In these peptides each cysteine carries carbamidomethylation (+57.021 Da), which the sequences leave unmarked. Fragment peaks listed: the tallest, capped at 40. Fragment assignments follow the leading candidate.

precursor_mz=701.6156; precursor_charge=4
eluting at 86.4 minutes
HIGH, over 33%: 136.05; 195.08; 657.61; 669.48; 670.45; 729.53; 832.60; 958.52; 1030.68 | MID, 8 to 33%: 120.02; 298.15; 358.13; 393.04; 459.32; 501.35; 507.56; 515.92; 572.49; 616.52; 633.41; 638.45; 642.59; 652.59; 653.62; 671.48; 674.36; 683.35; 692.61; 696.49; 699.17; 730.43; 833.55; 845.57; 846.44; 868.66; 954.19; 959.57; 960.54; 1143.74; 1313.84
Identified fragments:
immonium Y	136.05
b9^2	393.04
y5	572.49
y12^2	657.61
y6	669.48
y6 isotope	670.45
y7	832.60
y7 isotope	833.55
y8	960.54
b13-17	1143.74
y12	1313.84
Top candidate: TTIAGVIGAAAAYNDTPAGQQYPVQGLR
Reliability: 0.60
Neutral mass: 2802.433 Da

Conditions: Sample from Toxoplasma gondii. Proteolysis: trypsin. The experiment used Orbitrap Eclipse as its mass spectrometer. Fragment masses are of low resolution, good to about 0.5 m/z.